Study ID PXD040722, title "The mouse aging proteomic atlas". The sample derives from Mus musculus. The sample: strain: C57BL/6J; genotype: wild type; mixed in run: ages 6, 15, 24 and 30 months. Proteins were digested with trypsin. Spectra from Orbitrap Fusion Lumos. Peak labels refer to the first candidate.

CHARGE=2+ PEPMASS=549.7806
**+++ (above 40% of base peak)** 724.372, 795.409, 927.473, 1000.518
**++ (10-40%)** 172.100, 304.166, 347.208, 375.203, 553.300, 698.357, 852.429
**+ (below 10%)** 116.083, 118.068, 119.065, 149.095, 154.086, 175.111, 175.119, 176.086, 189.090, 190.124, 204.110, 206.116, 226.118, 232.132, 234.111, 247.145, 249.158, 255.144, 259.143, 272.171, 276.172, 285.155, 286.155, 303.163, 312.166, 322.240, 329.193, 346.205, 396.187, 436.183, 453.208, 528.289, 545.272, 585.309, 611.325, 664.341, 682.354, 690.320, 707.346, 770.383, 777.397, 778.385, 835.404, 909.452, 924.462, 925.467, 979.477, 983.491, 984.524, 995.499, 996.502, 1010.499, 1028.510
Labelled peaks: 175.119 is y1 | 304.166 is y2 | 375.203 is y3 | 724.372 is b4 | 795.409 is b5 | 924.462 is b6 | 286.155 is y2-H2O | 707.346 is b4-NH3 | 777.397 is b5-H2O | 778.385 is b5-NH3
What it could be:
1. [TMTpro]-GNTM[Oxidation]AER | 65%